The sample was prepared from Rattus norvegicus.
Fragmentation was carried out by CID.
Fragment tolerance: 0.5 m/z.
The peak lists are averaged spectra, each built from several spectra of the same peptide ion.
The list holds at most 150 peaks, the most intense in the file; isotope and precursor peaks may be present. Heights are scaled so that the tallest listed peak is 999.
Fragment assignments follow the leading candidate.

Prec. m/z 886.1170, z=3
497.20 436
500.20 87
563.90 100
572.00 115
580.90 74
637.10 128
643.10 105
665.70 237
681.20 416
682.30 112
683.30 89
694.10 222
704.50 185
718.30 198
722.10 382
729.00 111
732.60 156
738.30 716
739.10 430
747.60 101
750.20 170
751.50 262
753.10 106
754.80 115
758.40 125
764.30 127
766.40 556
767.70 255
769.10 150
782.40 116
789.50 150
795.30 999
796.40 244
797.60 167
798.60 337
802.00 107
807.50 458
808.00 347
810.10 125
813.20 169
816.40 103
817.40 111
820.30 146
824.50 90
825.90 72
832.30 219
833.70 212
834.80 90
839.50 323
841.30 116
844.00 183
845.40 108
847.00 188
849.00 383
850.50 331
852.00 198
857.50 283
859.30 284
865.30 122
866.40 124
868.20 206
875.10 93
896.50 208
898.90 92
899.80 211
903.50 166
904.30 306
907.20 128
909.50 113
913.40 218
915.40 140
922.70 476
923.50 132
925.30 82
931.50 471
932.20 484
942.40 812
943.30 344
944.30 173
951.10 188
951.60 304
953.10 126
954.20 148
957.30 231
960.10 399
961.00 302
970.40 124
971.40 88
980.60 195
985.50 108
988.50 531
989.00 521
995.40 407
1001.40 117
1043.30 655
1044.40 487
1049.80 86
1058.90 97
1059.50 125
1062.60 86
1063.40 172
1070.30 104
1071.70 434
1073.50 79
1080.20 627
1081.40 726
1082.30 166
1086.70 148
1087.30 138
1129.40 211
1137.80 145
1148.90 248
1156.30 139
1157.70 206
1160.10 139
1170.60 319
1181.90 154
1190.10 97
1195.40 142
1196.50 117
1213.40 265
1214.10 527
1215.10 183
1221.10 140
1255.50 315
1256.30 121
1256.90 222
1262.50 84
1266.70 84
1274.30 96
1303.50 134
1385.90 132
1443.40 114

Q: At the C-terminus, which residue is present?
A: K, lysine.

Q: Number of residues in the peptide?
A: 28 residues in total.

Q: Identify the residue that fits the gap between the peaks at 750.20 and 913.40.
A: The gap comes to 163.20. The residue that fits is tyrosine (Y), residue mass 163.06.

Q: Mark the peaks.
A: y(5)+ 497.20 | y(7)+ 681.20 | y(8)+ 738.30 | y(9)+ 795.30 | y(10)+ 942.40 | b(8)+ 750.20 | b(9)+ 913.40 | b(14)++ 665.70 | b(15)++ 722.10 | b(17)++ 807.50 | b(19)++ 931.50 | b(20)++ 960.10 | b(21)++ 988.50 | b(25)++ 1157.70 | b(27)++ or b(13)-H2O+ 1255.50 | y(7)+ iso1 682.30 | y(9)+ iso1 796.40 | y(10)+ iso1 943.30

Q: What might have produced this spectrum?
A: GPRPGGLDYSSGEGLGLTFGGPSPGPVK 99%